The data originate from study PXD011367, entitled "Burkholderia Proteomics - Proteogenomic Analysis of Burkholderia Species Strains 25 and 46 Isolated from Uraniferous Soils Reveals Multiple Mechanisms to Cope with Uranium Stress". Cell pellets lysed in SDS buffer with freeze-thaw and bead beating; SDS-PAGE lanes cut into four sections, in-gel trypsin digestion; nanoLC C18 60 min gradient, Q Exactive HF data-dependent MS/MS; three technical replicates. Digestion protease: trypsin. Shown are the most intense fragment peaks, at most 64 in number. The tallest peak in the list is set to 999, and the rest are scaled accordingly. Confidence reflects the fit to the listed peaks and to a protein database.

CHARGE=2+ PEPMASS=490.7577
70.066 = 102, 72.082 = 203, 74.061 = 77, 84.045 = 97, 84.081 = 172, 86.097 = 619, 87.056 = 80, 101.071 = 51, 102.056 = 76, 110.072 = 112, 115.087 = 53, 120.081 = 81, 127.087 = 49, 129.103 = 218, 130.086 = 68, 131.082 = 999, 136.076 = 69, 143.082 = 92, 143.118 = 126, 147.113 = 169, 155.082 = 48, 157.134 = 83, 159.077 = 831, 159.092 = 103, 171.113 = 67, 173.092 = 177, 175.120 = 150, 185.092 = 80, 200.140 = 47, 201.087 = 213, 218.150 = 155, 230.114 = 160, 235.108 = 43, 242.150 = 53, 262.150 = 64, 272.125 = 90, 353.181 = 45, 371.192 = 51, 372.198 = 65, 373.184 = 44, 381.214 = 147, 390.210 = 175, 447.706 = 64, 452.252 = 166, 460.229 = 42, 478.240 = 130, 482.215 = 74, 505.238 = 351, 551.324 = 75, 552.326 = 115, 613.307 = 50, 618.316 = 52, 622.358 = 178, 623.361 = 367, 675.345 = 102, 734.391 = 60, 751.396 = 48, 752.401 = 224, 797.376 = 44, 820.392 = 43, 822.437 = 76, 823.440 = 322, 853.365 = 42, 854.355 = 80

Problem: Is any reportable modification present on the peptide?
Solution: No.

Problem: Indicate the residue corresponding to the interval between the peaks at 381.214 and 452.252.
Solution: Gap of 71.038 observed, consistent with residue mass 71.037 for alanine (A).

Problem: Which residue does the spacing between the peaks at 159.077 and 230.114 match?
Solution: The observed gap, 71.037, agrees with the residue mass of alanine (A), 71.037.

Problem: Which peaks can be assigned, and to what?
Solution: 147.11: y1, 218.15: y2, 381.21: y3, 452.25: y4, 551.32: y5, 622.36: y6, 751.40: y7, 822.44: y8, 159.08: b2, 230.11: b3, 129.10: y1-H2O, 130.09: y1-NH3, 200.14: y2-H2O, 131.08: a2, 242.15: internal AVA, 272.13: internal AAE, 371.19: internal AEAV, 72.08: immonium V, 84.05: immonium E-H2O, 84.08: immonium K-NH3, 102.06: immonium E, 136.08: immonium Y

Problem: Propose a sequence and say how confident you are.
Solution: SAAEAVAYAK (confidence 0.99)